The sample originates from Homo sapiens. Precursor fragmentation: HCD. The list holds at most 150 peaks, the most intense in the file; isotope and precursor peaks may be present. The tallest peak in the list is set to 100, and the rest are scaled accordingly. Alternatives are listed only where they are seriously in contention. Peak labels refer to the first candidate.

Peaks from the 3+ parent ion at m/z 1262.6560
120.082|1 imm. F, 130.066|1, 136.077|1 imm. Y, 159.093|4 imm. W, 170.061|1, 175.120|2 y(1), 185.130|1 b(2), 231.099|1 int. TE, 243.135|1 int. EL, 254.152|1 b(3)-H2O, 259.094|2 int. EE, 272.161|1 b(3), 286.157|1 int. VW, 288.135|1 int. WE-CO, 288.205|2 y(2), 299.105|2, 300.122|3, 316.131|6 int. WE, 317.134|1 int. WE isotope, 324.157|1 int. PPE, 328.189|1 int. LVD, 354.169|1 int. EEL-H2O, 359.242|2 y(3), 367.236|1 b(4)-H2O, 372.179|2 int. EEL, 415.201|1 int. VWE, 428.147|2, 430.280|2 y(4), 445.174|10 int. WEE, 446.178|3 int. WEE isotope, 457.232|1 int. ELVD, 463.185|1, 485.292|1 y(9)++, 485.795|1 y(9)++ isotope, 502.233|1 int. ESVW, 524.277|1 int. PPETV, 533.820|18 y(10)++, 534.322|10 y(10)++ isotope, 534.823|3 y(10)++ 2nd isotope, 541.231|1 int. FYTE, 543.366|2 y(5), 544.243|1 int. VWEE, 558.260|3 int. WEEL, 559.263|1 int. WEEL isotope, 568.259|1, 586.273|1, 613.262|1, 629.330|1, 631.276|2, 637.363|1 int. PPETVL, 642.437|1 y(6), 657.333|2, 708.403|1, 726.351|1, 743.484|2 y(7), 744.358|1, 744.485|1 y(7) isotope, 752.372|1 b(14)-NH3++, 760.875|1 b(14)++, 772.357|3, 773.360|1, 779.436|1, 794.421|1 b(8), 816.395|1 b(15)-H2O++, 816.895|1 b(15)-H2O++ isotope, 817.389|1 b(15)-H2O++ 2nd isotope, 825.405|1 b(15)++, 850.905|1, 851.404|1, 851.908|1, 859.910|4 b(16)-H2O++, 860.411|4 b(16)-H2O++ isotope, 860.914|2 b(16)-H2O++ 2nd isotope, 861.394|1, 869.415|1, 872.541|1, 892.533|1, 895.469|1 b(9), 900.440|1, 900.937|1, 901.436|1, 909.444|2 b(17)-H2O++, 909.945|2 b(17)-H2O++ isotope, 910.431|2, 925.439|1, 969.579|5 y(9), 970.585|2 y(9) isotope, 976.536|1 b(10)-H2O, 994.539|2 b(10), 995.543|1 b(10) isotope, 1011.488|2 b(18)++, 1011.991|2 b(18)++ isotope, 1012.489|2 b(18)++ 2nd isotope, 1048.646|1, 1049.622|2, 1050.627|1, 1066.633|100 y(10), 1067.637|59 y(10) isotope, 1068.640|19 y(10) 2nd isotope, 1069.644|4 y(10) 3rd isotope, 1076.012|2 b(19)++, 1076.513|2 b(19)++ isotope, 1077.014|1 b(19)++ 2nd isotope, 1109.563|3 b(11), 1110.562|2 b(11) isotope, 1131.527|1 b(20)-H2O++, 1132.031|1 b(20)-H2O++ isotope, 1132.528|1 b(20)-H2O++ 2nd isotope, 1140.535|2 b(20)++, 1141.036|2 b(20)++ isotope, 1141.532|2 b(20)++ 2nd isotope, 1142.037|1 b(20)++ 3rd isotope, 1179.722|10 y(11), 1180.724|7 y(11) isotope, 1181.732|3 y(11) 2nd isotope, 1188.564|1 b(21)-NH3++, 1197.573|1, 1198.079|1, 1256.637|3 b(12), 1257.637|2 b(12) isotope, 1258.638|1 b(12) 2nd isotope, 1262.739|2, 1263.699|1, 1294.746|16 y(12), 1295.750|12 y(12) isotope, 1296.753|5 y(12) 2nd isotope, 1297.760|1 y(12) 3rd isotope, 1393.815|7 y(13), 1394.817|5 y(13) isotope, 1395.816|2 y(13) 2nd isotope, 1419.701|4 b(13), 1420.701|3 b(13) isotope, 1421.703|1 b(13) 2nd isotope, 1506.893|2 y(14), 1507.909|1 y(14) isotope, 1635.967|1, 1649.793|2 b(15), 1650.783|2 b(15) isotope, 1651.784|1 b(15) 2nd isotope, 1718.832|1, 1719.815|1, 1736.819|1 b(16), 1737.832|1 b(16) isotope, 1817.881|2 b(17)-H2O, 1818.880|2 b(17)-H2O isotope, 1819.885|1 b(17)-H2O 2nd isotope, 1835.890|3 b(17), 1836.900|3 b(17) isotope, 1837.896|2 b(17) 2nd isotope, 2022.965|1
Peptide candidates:
1. ALSISNAHTVDFYTESVWEELVDLPPETVLAALR (confident, 99%)
Modified residues: none; Elemental formula: C172H265N41O55; Calculated mass: 3784.9200 Da; Protein: Probable methyltransferase-like protein 25 (METTL25, Q8N6Q8); Protein positions: 30-63; Taxon: Homo sapiens; Residues the ladder does not order: A1-L2, I4-H8, P26-E27